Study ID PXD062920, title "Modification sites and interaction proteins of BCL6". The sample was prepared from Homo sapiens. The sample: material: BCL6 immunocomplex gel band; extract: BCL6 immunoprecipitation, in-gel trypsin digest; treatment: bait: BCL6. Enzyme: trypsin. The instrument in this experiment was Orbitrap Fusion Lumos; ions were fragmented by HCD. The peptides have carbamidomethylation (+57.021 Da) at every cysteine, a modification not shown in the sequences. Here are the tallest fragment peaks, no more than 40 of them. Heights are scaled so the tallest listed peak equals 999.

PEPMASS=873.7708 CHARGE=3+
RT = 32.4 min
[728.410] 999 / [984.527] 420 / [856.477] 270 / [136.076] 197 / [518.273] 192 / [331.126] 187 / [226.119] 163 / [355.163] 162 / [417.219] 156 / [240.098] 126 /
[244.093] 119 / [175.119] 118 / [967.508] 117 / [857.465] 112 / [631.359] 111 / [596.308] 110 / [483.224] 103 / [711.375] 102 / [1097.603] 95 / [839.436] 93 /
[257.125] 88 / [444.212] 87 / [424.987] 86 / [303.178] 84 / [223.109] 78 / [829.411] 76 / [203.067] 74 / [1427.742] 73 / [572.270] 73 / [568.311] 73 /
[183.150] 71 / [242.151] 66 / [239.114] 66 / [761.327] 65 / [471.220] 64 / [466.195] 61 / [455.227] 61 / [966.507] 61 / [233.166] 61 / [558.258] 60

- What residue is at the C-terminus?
  Arginine (R).

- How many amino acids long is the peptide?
  23 amino acid residues.

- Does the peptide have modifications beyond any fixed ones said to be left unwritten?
  No.

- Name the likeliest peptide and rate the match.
  ISDQQVSALSYSDQIQQPLTNQR (99%)

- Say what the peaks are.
  imm. Y (136.076), y1 (175.119), internal-SD (203.067), internal-QP (226.119), internal-QI (242.151), internal-DQ (244.093), internal-QQ (257.125), y2 (303.178), internal-SDQ (331.126), y3 (417.219), b4 (444.212), internal-DQQV (471.220), y4 (518.273), b5 (572.270), y5 (631.359), y6-NH3 (711.375), y6 (728.410), b8 (829.411), y7-NH3 (839.436), y7 (856.477), y8-H2O (966.507), y8-NH3 (967.508), y8 (984.527), y9 (1097.603), y12 (1427.742)

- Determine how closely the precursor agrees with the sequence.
  That is an error of -1.2 ppm, since the calculated m/z is 873.7718.